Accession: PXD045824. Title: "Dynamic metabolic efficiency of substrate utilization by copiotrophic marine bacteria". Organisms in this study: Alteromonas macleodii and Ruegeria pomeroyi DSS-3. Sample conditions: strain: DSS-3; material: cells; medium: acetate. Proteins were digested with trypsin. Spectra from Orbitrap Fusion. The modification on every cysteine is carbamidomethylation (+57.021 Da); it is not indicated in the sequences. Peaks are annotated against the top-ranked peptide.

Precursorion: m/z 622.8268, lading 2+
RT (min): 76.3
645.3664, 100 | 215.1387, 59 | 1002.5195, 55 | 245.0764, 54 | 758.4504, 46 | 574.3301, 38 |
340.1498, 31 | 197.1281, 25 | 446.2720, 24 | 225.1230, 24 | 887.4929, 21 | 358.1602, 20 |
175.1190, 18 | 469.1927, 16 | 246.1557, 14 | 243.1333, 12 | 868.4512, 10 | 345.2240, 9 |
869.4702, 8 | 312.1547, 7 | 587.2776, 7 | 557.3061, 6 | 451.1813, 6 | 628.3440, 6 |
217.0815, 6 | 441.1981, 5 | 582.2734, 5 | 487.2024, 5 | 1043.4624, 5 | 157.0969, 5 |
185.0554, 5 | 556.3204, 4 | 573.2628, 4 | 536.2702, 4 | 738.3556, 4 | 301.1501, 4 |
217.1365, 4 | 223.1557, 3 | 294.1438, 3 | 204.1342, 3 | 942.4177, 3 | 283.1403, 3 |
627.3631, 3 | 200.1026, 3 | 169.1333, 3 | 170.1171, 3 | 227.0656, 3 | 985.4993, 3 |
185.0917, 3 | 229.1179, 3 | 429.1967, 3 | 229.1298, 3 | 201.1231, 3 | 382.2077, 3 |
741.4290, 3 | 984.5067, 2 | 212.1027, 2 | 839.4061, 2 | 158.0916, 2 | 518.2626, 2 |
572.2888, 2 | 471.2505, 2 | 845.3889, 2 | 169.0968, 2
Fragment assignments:
ion	m/z
y1-NH3	158.09
y1	175.12
internal AQ	200.10
internal TV	201.12
a2	215.14
internal DE-CO	217.08
b2-H2O	225.12
internal DE-H2O	227.07
internal LD	229.12
y2-NH3	229.13
b2	243.13
internal DE	245.08
y2	246.16
internal AQT-H2O	283.14
internal AQT	301.15
b3-H2O	340.15
y3	345.22
b3	358.16
internal DELA	429.20
y4	446.27
b4-H2O	469.19
b4	487.20
y5-H2O	556.32
y5-NH3	557.31
y5	574.33
b5-H2O	582.27
y6-NH3	628.34
y6	645.37
y7-NH3	741.43
y7	758.45
y8	887.49
y9-H2O	984.51
y9-NH3	985.50
y9	1002.52
Best match: ELDELAQTVAR
Match probability: 99%
PTMs: none | Calculated mass: 1243.6408 Da | Error: -1.4 ppm | Matched intensity: 81% | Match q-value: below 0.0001 | From protein: Transcriptional regulator, GntR family (SPO1553, Q5LT61) | Location: 128-138 | Taxon: Ruegeria pomeroyi | Measured neutral mass: 1243.639 Da